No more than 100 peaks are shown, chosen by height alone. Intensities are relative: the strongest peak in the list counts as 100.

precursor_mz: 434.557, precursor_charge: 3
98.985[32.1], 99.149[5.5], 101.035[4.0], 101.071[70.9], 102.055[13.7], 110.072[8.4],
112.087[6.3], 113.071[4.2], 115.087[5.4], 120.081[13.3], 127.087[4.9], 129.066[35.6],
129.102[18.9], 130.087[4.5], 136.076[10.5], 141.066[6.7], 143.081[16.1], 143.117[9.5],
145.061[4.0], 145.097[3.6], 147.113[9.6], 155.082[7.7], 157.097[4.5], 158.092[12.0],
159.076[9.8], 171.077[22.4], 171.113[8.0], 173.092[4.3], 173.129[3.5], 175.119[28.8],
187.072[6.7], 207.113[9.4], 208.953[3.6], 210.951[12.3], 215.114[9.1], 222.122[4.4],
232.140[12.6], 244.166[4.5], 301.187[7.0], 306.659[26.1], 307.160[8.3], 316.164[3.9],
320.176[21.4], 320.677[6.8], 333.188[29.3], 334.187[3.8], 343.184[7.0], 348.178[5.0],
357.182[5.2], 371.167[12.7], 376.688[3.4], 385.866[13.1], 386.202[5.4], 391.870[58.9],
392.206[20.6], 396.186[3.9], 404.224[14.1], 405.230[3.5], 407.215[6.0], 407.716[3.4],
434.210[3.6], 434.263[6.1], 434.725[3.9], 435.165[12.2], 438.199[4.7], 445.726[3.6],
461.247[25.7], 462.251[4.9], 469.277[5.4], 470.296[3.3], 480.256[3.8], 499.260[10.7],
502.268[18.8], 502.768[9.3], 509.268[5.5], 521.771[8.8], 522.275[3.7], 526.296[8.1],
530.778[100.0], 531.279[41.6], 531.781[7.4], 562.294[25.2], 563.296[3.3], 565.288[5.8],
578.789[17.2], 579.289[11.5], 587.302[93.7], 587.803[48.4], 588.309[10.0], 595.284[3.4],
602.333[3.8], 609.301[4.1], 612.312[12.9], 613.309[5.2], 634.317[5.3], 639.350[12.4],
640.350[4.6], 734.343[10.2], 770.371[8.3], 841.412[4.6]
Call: GAP[Oxidation]GLRGDTGATGR - highly likely
Modifications: oxidation on P3; Elemental formula: C51H88N20O20; Calculated monoisotopic mass: 1300.6484 Da; Matched intensity: 66%; Bonds covered: 11 of 13; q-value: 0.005; Measured neutral mass: 1300.649 Da; Residues whose order the peaks leave open: G1-A2, G7-D8
What each peak is: 101.071 a2; 112.087 Imm-R-NH3; 129.066 b2; 141.066 int TG-H2O; 143.081 int P[Oxidation]G-CO; 143.117 int GL-CO; 145.097 int AT-CO; 155.082 int AT-H2O; 158.092 y1-NH3; 159.076 int TG; 171.077 int P[Oxidation]G; 171.113 int GL; 173.092 int AT; 175.119 y1; 215.114 y2-NH3; 222.122 y5-H2O^2+; 232.140 y2; 316.164 y3-NH3; 333.188 y3; 391.870 y12^3+; 392.206 y12^3+ M+1; 404.224 y4; 405.230 y4 M+1; 445.726 y9^2+; 461.247 y5; 462.251 y5 M+1; 502.268 y10^2+; 502.768 y10^2+ M+1; 521.771 y11-H2O^2+; 522.275 y11-H2O^2+ M+1; 530.778 y11^2+; 531.279 y11^2+ M+1; 531.781 y11^2+ M+2; 562.294 y6; 563.296 y6 M+1; 578.789 y12-NH3^2+; 579.289 y12-NH3^2+ M+1; 587.302 y12^2+; 587.803 y12^2+ M+1; 588.309 y12^2+ M+2; 612.312 int P[Oxidation]GLRGD; 734.343 y8; 841.412 b9

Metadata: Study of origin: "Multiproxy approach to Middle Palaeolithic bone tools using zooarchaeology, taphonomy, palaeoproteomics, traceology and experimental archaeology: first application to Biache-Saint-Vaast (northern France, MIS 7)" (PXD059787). Cleavage enzyme: trypsin. Dissociation method: HCD.